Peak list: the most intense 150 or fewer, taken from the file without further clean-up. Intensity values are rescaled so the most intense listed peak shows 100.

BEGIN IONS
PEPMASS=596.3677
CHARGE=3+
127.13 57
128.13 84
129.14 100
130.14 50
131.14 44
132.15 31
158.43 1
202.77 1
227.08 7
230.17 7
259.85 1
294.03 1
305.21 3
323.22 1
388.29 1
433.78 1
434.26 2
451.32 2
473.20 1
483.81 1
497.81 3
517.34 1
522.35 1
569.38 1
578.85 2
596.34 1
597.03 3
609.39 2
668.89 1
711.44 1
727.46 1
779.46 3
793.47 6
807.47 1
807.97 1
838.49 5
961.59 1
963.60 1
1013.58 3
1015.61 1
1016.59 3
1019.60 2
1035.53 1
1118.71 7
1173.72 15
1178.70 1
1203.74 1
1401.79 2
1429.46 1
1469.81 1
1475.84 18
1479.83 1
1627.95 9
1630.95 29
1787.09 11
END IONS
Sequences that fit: {"[TMTpro]-EK[TMTpro]QPSSAK[TMTpro]": 0.90}
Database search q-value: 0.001
Precursor neutral mass: 1786.081 Da
Residues whose order the peaks leave open: P4-S5
Peaks accounted for: 451.32 [y1]; 522.35 [y2]; 609.39 [y3]; 793.47 [y5]; 434.26 [b1]; 433.78 [b2^2]; 497.81 [b3^2]; 1178.70 [b5]; 668.89 [b7^2]; 1787.09 [prec]; 305.21 [tag ion]; 127.13 [tag reporter]; 128.13 [tag reporter]; 129.14 [tag reporter]; 130.14 [tag reporter]; 131.14 [tag reporter]; 132.15 [tag reporter]

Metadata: Sample origin: Rattus norvegicus. Enzymatic digestion was performed using trypsin. The peptides were measured on Orbitrap Exploris 480. Where isotope peaks gave a fragment's charge, it was converted to its singly charged m/z.